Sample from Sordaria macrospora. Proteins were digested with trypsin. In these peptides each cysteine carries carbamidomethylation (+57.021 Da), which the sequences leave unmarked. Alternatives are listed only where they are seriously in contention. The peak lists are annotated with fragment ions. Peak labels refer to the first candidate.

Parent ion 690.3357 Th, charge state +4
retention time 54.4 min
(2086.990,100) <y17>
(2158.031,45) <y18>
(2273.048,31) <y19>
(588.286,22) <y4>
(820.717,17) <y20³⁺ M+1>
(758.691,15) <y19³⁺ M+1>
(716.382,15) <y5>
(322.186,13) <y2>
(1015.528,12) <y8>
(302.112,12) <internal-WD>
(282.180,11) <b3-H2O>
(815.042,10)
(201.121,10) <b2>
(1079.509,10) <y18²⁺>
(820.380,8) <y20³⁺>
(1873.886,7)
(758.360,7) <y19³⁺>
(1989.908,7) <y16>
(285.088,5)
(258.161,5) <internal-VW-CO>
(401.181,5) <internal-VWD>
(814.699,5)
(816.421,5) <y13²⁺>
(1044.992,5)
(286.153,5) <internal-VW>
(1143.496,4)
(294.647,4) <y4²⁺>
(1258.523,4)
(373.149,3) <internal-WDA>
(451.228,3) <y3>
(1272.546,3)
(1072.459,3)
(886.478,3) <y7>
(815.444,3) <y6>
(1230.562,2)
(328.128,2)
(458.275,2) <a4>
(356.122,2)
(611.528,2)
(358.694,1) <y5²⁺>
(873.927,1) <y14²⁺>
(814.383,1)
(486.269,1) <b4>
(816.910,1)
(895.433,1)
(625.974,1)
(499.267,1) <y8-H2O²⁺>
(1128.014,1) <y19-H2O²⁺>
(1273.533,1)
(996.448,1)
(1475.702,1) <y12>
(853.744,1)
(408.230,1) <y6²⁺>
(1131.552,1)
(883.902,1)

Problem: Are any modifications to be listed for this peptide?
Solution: Nope.

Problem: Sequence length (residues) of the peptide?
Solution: 23 residues long.

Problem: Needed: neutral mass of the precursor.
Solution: It comes to 2757.314 Da, via (m/z − 1.00728) × 4.

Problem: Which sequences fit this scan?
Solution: LSVWDAPDQDRPTFDEAVKHEFR
Reliability: almost certain

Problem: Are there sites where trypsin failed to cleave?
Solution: Count: 1. Location: after K19.